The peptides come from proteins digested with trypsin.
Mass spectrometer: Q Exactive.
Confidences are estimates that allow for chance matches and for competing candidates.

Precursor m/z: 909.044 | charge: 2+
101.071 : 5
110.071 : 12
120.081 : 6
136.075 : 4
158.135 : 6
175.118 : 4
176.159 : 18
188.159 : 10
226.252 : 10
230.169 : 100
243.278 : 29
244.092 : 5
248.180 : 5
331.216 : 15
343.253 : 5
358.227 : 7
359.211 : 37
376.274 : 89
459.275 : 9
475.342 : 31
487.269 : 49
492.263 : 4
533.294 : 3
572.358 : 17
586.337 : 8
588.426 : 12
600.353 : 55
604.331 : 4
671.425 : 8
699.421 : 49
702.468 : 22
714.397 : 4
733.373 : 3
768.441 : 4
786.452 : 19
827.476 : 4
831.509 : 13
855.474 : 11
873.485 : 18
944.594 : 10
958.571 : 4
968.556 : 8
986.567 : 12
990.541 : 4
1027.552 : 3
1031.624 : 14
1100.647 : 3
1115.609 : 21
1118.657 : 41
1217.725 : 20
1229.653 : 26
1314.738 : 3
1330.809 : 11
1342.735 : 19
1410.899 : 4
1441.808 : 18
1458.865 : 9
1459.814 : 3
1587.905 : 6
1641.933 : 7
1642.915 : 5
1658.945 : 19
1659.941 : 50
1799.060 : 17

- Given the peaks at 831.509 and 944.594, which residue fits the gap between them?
  Delta = 113.085; match: leucine or isoleucine (L/I) (residue mass 113.084).

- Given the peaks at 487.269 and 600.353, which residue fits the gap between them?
  The gap equals 113.084 and corresponds to leucine or isoleucine (L/I), which has a residue mass of 113.084.

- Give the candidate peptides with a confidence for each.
  (tmt)-EQLVSSLENLVK(tmt)
Conf.: 99%
Next best: n/a

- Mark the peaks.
  101.071: imm Q | 230.169: intact tag | 244.092: int. EN | 331.216: a1 | 359.211: b1 | 376.274: y1 | 459.275: a2 | 475.342: y2 | 487.269: b2 | 572.358: a3 | 588.426: y3 | 600.353: b3 | 671.425: a4 | 699.421: b4 | 702.468: y4 | 768.441: b5-18 | 786.452: b5 | 831.509: y5 | 855.474: b6-18 | 873.485: b6 | 944.594: y6 | 958.571: a7 | 968.556: b7-18 | 986.567: b7 | 1031.624: y7 | 1100.647: y8-18 | 1115.609: b8 | 1118.657: y8 | 1217.725: y9 | 1229.653: b9 | 1314.738: a10 | 1330.809: y10 | 1342.735: b10 | 1441.808: b11 | 1458.865: y11

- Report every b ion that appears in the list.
  b1, b2, b3, b4, b5, b6, b7, b8, b9, b10 and b11.

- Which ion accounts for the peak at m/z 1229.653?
  At m/z 1229.653: b9, corresponding to the first 9 residues (EQLVSSLEN), charge 1+.

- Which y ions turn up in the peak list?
  y1, y2, y3, y4, y5, y6, y7, y8, y9, y10 and y11.

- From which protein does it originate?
  Uncharacterized protein (NEMVEDRAFT_v1g242212, A7S1K1), residues 160 to 171.